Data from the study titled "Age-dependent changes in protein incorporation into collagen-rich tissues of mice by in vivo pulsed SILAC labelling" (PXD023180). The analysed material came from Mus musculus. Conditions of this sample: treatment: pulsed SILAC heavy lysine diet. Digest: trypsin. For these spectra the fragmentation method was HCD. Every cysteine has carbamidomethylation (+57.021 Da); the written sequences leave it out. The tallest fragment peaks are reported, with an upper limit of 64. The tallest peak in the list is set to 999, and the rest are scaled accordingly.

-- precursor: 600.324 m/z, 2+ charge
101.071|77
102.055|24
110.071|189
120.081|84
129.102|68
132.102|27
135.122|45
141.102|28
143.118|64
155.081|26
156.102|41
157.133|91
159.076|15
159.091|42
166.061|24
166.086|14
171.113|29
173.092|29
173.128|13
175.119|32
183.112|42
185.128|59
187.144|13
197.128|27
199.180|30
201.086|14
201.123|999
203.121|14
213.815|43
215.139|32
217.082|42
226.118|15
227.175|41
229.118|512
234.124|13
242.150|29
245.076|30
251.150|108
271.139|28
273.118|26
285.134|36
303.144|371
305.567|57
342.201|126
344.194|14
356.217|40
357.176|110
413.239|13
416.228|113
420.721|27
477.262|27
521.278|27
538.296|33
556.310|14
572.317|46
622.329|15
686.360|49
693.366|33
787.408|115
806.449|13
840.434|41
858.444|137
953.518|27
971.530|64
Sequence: DILATNGVIHF (confidence 0.99)
Molecular formula: C55H86N14O16 | Explained intensity: 74% | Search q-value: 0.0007 | Protein match: Transforming growth factor-beta-induced protein ig-h3 (Tgfbi, P82198) | Organism: Mus musculus | Measured neutral mass: 1198.633 Da | Specificity: one end was not made by the enzyme | Order not fixed by the main ion series: D1-I2, G7-V8
Identified fragments:
101.071|77 <?>
102.055|24 <?>
110.071|189 <immonium H>
120.081|84 <immonium F>
129.102|68 <?>
132.102|27 <?>
135.122|45 <?>
141.102|28 <?>
143.118|64 <?>
155.081|26 <int. AT-H2O>
156.102|41 <?>
157.133|91 <int. LA-CO>
159.076|15 <?>
159.091|42 <?>
166.061|24 <?>
166.086|14 <y1>
171.113|29 <?>
173.092|29 <int. AT>
173.128|13 <?>
175.119|32 <?>
183.112|42 <?>
185.128|59 <int. LA>
187.144|13 <?>
197.128|27 <?>
199.180|30 <int. IL-CO>
201.086|14 <?>
201.123|999 <a2>
203.121|14 <?>
213.815|43 <?>
215.139|32 <?>
217.082|42 <?>
226.118|15 <?>
227.175|41 <int. IL>
229.118|512 <b2>
234.124|13 <?>
242.150|29 <?>
245.076|30 <?>
251.150|108 <int. IH>
271.139|28 <int. NGV>
273.118|26 <int. TNG>
285.134|36 <y2-H2O>
303.144|371 <y2>
305.567|57 <?>
342.201|126 <b3>
344.194|14 <?>
356.217|40 <?>
357.176|110 <?>
413.239|13 <b4>
416.228|113 <y3>
420.721|27 <y8-H2O^2+>
477.262|27 <y9-H2O^2+>
521.278|27 <?>
538.296|33 <?>
556.310|14 <?>
572.317|46 <y5>
622.329|15 <?>
686.360|49 <y6>
693.366|33 <?>
787.408|115 <y7>
806.449|13 <?>
840.434|41 <y8-H2O>
858.444|137 <y8>
953.518|27 <y9-H2O>
971.530|64 <y9>